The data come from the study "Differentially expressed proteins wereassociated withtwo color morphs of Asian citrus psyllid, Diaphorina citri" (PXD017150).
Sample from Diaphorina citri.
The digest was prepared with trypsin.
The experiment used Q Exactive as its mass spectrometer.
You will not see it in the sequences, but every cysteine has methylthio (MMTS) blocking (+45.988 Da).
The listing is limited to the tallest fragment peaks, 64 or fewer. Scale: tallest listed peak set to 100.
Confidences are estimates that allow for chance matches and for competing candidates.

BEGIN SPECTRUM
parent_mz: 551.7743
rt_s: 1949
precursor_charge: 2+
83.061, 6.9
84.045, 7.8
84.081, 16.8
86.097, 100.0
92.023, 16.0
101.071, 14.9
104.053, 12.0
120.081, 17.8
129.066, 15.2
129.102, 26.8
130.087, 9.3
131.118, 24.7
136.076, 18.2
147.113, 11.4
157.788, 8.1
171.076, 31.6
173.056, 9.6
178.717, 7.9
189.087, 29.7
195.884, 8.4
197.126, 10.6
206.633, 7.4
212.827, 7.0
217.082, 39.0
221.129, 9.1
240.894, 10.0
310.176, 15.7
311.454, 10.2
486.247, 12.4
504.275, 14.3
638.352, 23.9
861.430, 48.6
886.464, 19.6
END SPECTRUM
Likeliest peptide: TDTFSQIYK [99%]
PTMs: none; Formula: C50H75N11O17; Calculated mass: 1101.5342 Da; Error: -0.2 ppm; Share of listed intensity explained: 57%; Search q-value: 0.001; Protein's organism: Diaphorina citri; Stretches of unproven order: T1-D2, T3-F4, S5-I7
Matched peaks: 84.045: Q-17 immonium, 84.081: K-17 immonium, 86.097: L/I immonium, 101.071: Q immonium, 120.081: F immonium, 129.102: y1-18, 130.087: y1-17, 136.076: Y immonium, 147.113: y1, 189.087: a2, 217.082: b2, 310.176: y2, 638.352: y5, 886.464: y7